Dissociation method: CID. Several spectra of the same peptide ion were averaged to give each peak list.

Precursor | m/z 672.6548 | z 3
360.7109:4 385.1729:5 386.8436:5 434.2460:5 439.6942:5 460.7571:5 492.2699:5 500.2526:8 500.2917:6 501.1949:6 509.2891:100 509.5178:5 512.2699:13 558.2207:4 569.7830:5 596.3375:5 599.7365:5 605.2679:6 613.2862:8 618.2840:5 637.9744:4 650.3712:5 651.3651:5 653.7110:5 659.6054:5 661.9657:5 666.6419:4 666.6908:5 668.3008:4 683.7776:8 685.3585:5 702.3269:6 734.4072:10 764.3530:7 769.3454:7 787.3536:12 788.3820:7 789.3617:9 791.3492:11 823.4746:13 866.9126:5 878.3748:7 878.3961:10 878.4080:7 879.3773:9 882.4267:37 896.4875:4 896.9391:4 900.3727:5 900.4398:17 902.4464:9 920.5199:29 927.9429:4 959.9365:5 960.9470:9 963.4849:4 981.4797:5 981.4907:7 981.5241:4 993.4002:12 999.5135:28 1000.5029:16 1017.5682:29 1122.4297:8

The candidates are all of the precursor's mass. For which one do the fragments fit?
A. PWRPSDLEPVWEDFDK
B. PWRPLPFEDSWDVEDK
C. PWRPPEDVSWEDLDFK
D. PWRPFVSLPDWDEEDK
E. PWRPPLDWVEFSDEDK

PWRPLPFEDSWDVEDK (B). Matched fragment ions of the b and y series: 3 for A, 13 for B, 5 for C, 3 for D and 2 for E.

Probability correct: 99%
Assigned peaks:
y7++	439.6942
b8++	512.2699
b9++	569.7830
y5+	605.2679
b10++	613.2862
b5+	650.3712
precursor-H2O+++	666.6419
y11++	683.7776
y6+	791.3492
y14++	866.9126
y7+	878.3961
y15++	959.9365
y8+	993.4002
y9+	1122.4297